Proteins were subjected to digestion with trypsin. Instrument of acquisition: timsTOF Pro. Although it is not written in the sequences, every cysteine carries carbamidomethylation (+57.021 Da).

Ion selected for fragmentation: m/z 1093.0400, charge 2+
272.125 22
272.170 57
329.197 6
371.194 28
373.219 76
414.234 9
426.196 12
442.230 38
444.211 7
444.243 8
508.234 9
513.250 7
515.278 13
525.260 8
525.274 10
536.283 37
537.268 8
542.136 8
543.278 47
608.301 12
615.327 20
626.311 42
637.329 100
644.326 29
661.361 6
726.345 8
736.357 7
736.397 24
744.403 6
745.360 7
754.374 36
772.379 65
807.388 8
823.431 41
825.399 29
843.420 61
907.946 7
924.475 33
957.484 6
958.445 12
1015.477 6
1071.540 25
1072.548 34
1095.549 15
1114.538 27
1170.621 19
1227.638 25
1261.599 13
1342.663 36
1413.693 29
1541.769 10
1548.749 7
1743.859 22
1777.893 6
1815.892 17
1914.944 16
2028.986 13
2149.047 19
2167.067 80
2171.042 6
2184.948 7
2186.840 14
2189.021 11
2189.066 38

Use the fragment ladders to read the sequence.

Neutral precursor mass: 2184.065 Da, from m/z 1093.0400 at charge 2+.

y ladder, starting at 19.018 for water plus a proton, read from the C-terminus:
y2 272.170: +253.152 = a gap (could be P + R, in either order)
y3 373.219: +101.049 = T
y4 536.283: +163.064 = Y
y5 637.329: +101.046 = T
y6 736.397: +99.068 = V
y7 823.431: +87.034 = S
y8 924.475: +101.044 = T
y9 1071.540: +147.065 = F
y10 1170.621: +99.081 = V
y11 1227.638: +57.017 = G
y12 1342.663: +115.025 = perhaps D
y13 1413.693: +71.030 = A
y14 1541.769: +128.076 = Q
y16 1743.859: +202.090 = a gap (could be A + M, or T + T, in either order)
y(n) 2028.986: +285.127 = a gap (could be E + R, in either order)
MH+ - last y ion: 156.09 = a gap (could be R, or G + V, in either order)

b series read N-terminus first; origin at a proton (1.007):
b(n) 272.125: +271.118 = a gap (could be D + R, in either order)
b(n) 371.194: +99.069 = V
b(n) 442.230: +71.036 = A
b(n) 543.278: +101.048 = T
b(n) 644.326: +101.048 = T
b(n) 772.379: +128.053 = Q
b(n) 843.420: +71.041 = A
b(n) 958.445: +115.025 = perhaps D
b(n) 1015.477: +57.032 = G
b(n) 1114.538: +99.061 = V
b(n) 1261.599: +147.061 = F
b(n) 1548.749: +287.150 = a gap (could be M + R, in either order)

Between the cleavages of b 272.125 and y 2028.986, by the precursor mass: 115.03 = D

What the steps support is [gap 156.09]DVATTQA[gap 115.025]GVFTSVTYT[gap 253.152]; they leave the rest open.

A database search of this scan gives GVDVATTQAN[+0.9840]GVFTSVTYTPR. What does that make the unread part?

Gap 156.09 -> GV (156.090)
Gap 115.025 -> N[+0.9840] (115.027)
Gap 253.152 -> PR (253.154)
Whole peptide: calculated 2184.070 Da, measured 2184.065.

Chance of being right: 99%
Matched peaks: y5 at 637.329, y3 at 373.219, b8 at 772.379, b9 at 843.420, y2 at 272.170, b6 at 543.278, b7-H2O at 626.311, y7 at 823.431, b5 at 442.230, y4 at 536.283, y12 at 1342.663, b8-H2O at 754.374, y9+i at 1072.548, y8 at 924.475, b7 at 644.326, y13 at 1413.693, b9-H2O at 825.399, b4 at 371.194, b12 at 1114.538, y9 at 1071.540, y11 at 1227.638, y6 at 736.397, y16 at 1743.859, b3 at 272.125, y10 at 1170.621, b13 at 1261.599, y19 at 2028.986, b10 at 958.445, y14 at 1541.769, a5 at 414.234, b6-H2O at 525.260, y17²⁺ at 907.946, b16 at 1548.749, b11 at 1015.477, y18²⁺ at 957.484